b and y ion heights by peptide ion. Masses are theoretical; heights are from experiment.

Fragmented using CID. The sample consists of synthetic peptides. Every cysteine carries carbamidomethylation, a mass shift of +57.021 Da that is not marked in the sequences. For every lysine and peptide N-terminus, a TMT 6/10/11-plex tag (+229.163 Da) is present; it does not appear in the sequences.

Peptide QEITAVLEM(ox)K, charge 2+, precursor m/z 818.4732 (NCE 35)
358.229 36 b1
376.276 37 y1
432.757 2 y5^2
487.271 85 b2
523.311 46 y2
600.355 64 b3
639.862 1 y9^2
652.354 38 y3
701.403 79 b4
765.438 71 y4
772.440 73 b5
864.506 33 y5
871.509 100 b6
935.543 29 y6
984.593 47 b7
1036.591 52 y7
1113.635 66 b8
1149.675 48 y8
1260.671 14 b9
1278.718 35 y9

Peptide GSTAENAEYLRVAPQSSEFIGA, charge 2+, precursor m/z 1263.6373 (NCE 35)
374.224 1 b2
475.271 4 b3
546.308 6 b4
675.351 13 b5
711.365 4 b11^2
760.899 4 b12^2
789.394 14 b6
796.418 6 b13^2
833.925 1 y15^2
844.944 2 b14^2
860.431 11 b7
908.973 5 b15^2
935.447 10 y9
952.489 8 b16^2
989.474 22 b8
990.987 11 y18^2
996.005 10 b17^2
1006.484 3 y10
1060.526 84 b18^2
1120.545 28 y21^2
1134.061 100 b19^2
1152.537 11 b9
1190.603 70 b20^2
1219.114 33 b21^2
1265.621 2 b10
1374.738 5 y13
1421.722 7 b11
1520.791 7 b12
1537.801 12 y14
1591.828 30 b13
1666.844 4 y15
1737.881 4 y16
1816.939 3 b15
1851.924 6 y17
1980.966 2 y18

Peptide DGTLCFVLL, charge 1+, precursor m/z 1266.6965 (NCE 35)
503.266 4 b3
616.350 8 b4
776.381 16 b5
922.507 2 y8
923.449 43 b6
1022.518 91 b7
1135.602 100 b8

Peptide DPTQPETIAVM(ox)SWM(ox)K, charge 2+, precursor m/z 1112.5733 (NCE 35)
345.197 36 b1
376.276 14 y1
543.298 7 b3
671.356 100 b4
768.409 7 b5
777.399 7 y11^2
796.422 14 y4
897.452 21 b6
940.478 36 y14^2
943.458 21 y5
998.499 21 b7
1042.526 14 y6
1182.620 21 b9
1226.647 7 y8
1281.689 29 b10
1327.695 7 y9
1428.724 14 b11
1553.791 57 y11
1879.950 21 y14

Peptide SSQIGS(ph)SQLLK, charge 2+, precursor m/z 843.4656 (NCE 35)
317.202 14 b1
376.276 100 y1
404.234 6 b2
409.271 2 y5^2
489.360 44 y2
521.281 2 y7^2
532.293 30 b3
577.823 5 y8^2
602.444 27 y3
641.852 12 y9^2
645.377 45 b4
685.368 10 y10^2
702.398 24 b5
730.502 25 y4
817.534 95 y5
869.397 4 b6
984.533 10 y6
1041.554 11 y7
1084.487 11 b8
1154.638 12 y8
1197.571 18 b9
1282.697 4 y9
1310.656 40 b10
1369.729 10 y10

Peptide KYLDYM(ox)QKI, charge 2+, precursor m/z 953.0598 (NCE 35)
489.360 6 y2
571.337 2 b5^2
578.318 1 y7^2
587.428 14 b1
617.418 4 y3
644.854 3 b6^2
708.883 1 b7^2
750.491 10 b2
764.454 4 y4
863.576 62 b3
887.512 37 b8^2
927.517 46 y5
978.602 100 b4
1042.544 4 y6
1141.666 6 b5
1155.628 7 y7
1288.701 2 b6
1318.691 10 y8
1416.760 3 b7